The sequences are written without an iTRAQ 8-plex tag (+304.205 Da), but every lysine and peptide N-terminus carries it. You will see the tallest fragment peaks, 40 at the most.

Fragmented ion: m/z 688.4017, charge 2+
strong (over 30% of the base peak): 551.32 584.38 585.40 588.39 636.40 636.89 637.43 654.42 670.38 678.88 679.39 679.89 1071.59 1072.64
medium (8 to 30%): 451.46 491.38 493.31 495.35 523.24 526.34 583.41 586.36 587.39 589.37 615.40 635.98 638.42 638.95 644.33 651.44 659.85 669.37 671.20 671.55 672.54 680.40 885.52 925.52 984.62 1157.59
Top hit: SVYAAEK - very likely, 90%
Formula: C48[13C]14H102N14[15N]2O18 | Precursor error: -5.8 ppm | Cleavages seen: 5 of 6 | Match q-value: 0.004 | Precursor neutral mass: 1374.789 Da | Order taken from the database: A5-E6
Annotated peaks: 451.46 = y1 +K; 651.44 = y3 +AE; 885.52 = y5 +YA; 984.62 = y6 +V; 491.38 = b2 +SV; 654.42 = b3 +Y; 925.52 = b6 +AAE; 636.40 = b3-H2O; 679.39 = p-H2O++

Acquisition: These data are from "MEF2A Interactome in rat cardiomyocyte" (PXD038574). Sample: Rattus norvegicus. Anti-Flag magnetic bead IP, acidic elution, trypsin digestion, iTRAQ 6-plex labelling, pooled, C18 desalting and high-pH reversed-phase fractionation; nano-LC C18 on Orbitrap Fusion with SPS-MS3 quantification. Sample details: strain: Sprague Dawley; material: primary neonatal cardiomyocytes; treatment: anti-Flag immunoprecipitation; medium: DMEM/F12 with 10% fetal bovine serum; mixed conditions: 3 Flag-MEF2A transfected and 3 non-transfected control IPs. The peptides result from digestion with trypsin. Acquired on Orbitrap Fusion with CID. Fragment masses are of low resolution, good to about 0.5 m/z.